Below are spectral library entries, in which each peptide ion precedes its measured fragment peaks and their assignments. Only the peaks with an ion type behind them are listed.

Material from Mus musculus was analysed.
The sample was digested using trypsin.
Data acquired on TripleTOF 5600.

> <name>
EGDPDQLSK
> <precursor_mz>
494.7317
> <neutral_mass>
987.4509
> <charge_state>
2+
|m/z|INTENSITY (%)|assignment|
|---|---|---|
|234.144|26|y2|
|284.089|26|b3-H2O|
|302.100|7|b3|
|335.674|9|y6-NH3^2|
|341.145|22|PDQ internal|
|344.191|76|y6^2|
|401.700|11|y7^2|
|475.281|15|y4|
|590.312|46|y5|
|624.214|15|b6-H2O|
|687.366|100|y6|
|737.298|15|b7-H2O|
|859.423|7|y8|
|988.460|56|prec|
Certainty: confident, 99%

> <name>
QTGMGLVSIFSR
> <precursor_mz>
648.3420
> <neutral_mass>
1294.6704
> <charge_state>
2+
|m/z|INTENSITY (%)|assignment|
|---|---|---|
|212.102|12|b2-H2O|
|213.090|8|b2-NH3|
|230.110|19|b2|
|262.154|19|y2|
|401.146|12|b4-NH3|
|409.220|12|y3|
|458.170|23|b5-NH3|
|609.338|75|y5|
|670.325|12|b7-NH3|
|708.400|69|y6|
|821.488|12|y7|
|878.504|100|y8|
|1066.578|54|y10|
Certainty: confident, 99%